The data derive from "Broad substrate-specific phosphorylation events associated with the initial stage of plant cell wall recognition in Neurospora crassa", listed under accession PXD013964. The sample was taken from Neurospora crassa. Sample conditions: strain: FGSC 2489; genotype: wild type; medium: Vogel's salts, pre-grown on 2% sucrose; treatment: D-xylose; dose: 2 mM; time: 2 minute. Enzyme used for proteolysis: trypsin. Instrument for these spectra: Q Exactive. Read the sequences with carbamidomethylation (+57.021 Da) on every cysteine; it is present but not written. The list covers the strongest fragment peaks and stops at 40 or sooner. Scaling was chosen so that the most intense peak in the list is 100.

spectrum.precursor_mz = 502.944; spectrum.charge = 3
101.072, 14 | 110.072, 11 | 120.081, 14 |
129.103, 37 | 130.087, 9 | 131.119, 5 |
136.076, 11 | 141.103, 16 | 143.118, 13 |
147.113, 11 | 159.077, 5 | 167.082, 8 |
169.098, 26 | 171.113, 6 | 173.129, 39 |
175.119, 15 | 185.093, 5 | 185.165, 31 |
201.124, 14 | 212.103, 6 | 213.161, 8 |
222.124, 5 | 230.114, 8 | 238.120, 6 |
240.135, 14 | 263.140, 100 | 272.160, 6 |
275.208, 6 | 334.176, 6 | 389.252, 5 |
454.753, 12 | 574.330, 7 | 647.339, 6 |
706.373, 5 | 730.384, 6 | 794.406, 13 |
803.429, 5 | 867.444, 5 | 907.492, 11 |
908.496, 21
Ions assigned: 147.113 y1 | 275.208 y2 | 647.339 y5 | 794.406 y6 | 907.492 y7 | 213.161 b2 | 129.103 y1-18 | 130.087 y1-17 | 185.165 a2 | 101.072 imm(Q) | 120.081 imm(F)
Match: IVASTQLFDEQKK
Confidence: 99%
Calculated mass: 1505.8090 Da | Cleavages seen: 6 of 12 | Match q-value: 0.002 | Organism: Neurospora crassa | Observed mass: 1505.810 Da | Stretches of unproven order: I1-V2, A3-Q6, D9-Q11